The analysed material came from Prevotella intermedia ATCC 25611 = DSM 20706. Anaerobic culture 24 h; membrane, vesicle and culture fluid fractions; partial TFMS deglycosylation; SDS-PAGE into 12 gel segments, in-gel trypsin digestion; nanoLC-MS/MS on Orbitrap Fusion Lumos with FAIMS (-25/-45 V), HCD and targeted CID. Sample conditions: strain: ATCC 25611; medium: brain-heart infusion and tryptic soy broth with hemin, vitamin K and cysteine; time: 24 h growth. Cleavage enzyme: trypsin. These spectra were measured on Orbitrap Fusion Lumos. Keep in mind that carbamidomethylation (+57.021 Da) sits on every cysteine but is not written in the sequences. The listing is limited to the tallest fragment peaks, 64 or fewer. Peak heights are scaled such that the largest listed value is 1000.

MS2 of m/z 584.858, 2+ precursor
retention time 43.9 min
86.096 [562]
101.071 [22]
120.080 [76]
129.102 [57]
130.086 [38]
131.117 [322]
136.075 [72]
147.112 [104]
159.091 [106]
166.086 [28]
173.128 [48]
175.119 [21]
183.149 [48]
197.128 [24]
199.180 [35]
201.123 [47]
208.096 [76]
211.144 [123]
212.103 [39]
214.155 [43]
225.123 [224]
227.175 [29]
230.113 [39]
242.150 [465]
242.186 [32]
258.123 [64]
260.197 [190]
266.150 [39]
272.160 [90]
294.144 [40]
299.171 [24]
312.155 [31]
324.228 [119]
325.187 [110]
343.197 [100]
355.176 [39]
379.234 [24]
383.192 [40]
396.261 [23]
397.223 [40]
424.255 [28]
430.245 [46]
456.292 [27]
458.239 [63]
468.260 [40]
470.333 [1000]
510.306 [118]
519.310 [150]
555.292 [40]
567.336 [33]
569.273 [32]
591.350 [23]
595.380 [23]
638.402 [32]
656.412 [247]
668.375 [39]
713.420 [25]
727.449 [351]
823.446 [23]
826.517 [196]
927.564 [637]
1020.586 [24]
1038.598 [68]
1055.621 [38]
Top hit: IQTVAWPIIK, near certain
Modified residues: none
Theoretical neutral mass: 1167.7016 Da
Share of listed intensity explained: 83%
Observed mass: 1167.701 Da
Assigned peaks:
Imm-L/I: 86.096
Imm-Q: 101.071
y1-H2O: 129.102
y1-NH3: 130.086
y1: 147.112
Imm-W: 159.091
int. TV-CO: 173.128
int. PI-CO: 183.149
int. II-CO: 199.180
int. TV: 201.123
int. PI: 211.144
int. QT-H2O: 212.103
a2: 214.155
b2-NH3: 225.123
int. II: 227.175
int. QT: 230.113
b2: 242.150
y2-H2O: 242.186
int. AW: 258.123
y2: 260.197
int. TVA: 272.160
int. PII: 324.228
b3-H2O: 325.187
b3: 343.197
int. AWP: 355.176
int. WPI: 397.223
b4-H2O: 424.255
int. TVAW: 458.239
int. AWPI: 468.260
y4: 470.333
int. WPII: 510.306
y9-H2O++: 519.310
y5: 656.412
y6: 727.449
y7: 826.517
y8: 927.564
y9-NH3: 1038.598
y9: 1055.621